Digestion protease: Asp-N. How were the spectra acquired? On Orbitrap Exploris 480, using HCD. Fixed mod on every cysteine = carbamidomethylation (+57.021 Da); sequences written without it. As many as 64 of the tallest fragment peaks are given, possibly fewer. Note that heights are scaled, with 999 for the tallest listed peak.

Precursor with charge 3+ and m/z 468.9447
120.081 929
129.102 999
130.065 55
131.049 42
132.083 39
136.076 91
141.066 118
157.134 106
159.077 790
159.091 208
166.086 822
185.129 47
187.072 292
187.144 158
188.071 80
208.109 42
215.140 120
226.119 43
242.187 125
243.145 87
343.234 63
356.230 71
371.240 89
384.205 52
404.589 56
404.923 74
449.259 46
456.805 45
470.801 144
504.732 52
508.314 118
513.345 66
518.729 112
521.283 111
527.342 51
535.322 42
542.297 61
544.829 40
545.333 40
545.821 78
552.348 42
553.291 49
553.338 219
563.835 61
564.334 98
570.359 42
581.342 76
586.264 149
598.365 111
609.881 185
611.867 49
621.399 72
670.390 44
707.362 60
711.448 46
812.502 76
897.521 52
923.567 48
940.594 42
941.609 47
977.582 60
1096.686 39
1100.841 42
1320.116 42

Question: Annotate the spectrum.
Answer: 166.086 (y1+ +F), 508.314 (y4+ +KTL), 621.399 (y5+ +I), 977.582 (y8+ +NKN), 553.338 (y9++ +K), 609.881 (y10++ +I), 187.072 (b2+ +DA), 542.297 (b5+ +IKN), 670.390 (b6+ +K), 897.521 (b8+ +NI), 449.259 (b8++), 563.835 (b10++ +KT), 544.829 (y9-NH3++), 384.205 (b7-NH3++), 611.867 (b11-NH3++), 159.077 (a2+), 157.134 (int(AI-CO)), 185.129 (int(AI)), 187.144 (int(TL-CO)), 215.140 (int(TL)), 242.187 (int(IK)), 243.145 (int(KN)), 343.234 (int(IKT)), 356.230 (int(IKN)), 371.240 (int(KNK)), 120.081 (imm. F), 545.333 (y9-NH3++ iso1)

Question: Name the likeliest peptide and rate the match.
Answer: DAIKNKNIKTLF
Posterior probability: 99%